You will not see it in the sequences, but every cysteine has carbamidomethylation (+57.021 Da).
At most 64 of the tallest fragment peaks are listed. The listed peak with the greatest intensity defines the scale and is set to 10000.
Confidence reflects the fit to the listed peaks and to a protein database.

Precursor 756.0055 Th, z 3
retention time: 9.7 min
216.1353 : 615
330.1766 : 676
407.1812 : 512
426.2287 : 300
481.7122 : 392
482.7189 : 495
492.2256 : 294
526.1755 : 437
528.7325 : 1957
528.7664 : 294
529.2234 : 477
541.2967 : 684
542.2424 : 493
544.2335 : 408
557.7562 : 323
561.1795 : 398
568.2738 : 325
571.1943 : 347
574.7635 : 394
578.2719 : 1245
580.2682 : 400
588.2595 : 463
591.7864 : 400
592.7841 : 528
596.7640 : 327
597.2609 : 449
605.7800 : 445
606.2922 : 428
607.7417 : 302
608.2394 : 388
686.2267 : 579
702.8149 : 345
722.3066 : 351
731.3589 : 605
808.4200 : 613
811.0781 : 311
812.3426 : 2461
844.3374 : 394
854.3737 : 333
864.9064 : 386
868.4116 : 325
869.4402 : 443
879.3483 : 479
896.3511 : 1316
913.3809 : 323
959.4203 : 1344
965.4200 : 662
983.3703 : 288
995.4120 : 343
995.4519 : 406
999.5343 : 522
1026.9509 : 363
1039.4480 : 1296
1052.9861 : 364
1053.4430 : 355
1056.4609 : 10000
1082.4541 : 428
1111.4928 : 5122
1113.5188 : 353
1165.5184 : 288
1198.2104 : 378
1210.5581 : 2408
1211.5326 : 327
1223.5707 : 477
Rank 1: SKPLDPDDNEVPFTEEDYR
Conf.: 90%
Modified residues: none
Elemental formula: C98H144N24O38
Mass error: -5.6 ppm
Share of listed intensity explained: 59%
Bond coverage: 7 of 18
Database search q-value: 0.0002
Protein: Adenylate kinase 7 (Ak7, Q9D2H2)
Protein positions: 52-70
Observed mass: 2264.995 Da
Marked peaks: {"b2": 216.1353, "b9-H2O^2+": 482.7189, "y8^2+": 528.7325, "b5": 541.2967, "y9^2+": 578.2719, "b11-NH3^2+": 597.2609, "b11^2+": 605.7800, "y6": 812.3426, "y14-H2O^2+": 854.3737, "b8": 868.4116, "y7": 959.4203, "b9-NH3": 965.4200, "y8-NH3": 1039.4480, "y8": 1056.4609, "b10": 1111.4928, "b11": 1210.5581}

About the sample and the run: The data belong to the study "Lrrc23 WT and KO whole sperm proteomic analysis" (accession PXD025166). The sample under study is from Mus musculus. The sample: material: sperm; genotype: wild type; extract: urea lysate, trypsin digest. Enzyme: trypsin. These spectra were measured on timsTOF Pro.